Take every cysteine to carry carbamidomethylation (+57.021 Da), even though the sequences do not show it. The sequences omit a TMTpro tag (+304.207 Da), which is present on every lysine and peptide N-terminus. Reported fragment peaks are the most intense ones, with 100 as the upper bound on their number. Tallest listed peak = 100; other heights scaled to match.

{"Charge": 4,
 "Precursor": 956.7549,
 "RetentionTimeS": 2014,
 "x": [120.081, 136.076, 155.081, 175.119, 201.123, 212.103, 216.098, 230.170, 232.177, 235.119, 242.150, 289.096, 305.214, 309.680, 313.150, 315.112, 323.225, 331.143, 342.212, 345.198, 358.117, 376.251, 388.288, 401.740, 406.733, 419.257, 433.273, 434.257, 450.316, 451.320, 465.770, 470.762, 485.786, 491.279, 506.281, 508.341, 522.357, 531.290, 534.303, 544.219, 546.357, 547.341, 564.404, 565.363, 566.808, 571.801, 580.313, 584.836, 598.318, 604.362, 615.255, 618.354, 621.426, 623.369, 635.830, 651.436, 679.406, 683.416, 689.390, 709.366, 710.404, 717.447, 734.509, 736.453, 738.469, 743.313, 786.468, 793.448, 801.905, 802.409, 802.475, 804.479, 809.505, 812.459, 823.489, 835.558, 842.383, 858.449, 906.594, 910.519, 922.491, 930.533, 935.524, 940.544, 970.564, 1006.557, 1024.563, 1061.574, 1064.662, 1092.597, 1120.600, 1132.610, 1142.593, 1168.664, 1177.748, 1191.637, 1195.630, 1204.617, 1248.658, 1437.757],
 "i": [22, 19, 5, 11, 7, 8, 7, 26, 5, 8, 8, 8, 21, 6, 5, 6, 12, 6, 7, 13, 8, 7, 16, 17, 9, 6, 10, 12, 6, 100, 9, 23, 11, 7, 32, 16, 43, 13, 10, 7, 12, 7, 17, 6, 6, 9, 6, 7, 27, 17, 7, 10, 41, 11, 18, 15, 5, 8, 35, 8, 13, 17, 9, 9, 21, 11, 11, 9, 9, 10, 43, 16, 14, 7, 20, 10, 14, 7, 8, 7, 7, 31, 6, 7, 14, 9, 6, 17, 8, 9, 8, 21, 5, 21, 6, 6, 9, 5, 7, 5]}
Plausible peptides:
1) QLHEQAMQFGQLLTHLDTTQQMMASSLK (fairly high)
Formula: C153[13C]14H273N41[15N]4O50S3
Error: +4.9 ppm
Source protein: Dynactin subunit 2 (Dctn2, Q99KJ8)
Residues: 339-366
Precursor neutral mass: 3822.990 Da
Fragment ions: 451.320 y1+ +K, 564.404 y2+ +L, 651.436 y3+ +S, 738.469 y4+ +S, 809.505 y5+ +A, 940.544 y6+ +M, 433.273 b1+ +Q, 546.357 b2+ +L, 683.416 b3+ +H, 342.212 b3++, 812.459 b4+ +E, 406.733 b4++, 470.762 b5++ +Q, 506.281 b6++ +A, 1142.593 b7+ +M, 571.801 b7++, 635.830 b8++ +Q, 709.366 b9++ +F, 801.905 b11++ +GQ, 858.449 b12++ +L, 1195.630 y19-NH3++, 331.143 internal QAM, 120.081 Imm-F, 305.214 tag ion, 802.409 b11++ M+1
Another precursor seems to contribute: EGLLSMANAGPNTNGSQFFITTVPTPHLDGK, 4+, precursor 956.50. Ions: 491.279 b2+, 508.341 y2+, 604.362 b3+, 623.369 y3+, 717.447 b4+, 736.453 y4+, 804.479 b5+, 935.524 b6+, 970.564 y6+, 1006.557 b7+, 1120.600 b8+, 1168.664 y8+, 1191.637 b9+, 1248.658 b10+

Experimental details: Sample origin: Mus musculus. Recorded for this sample: strain: C57BL/6J; material: embryonic heart ventricle; time: embryonic day 15.5; multiplexed genotypes: wild type and homozygous Actn2 p.Met228Thr (6 each). Enzyme: trypsin. MS used: Q Exactive HF.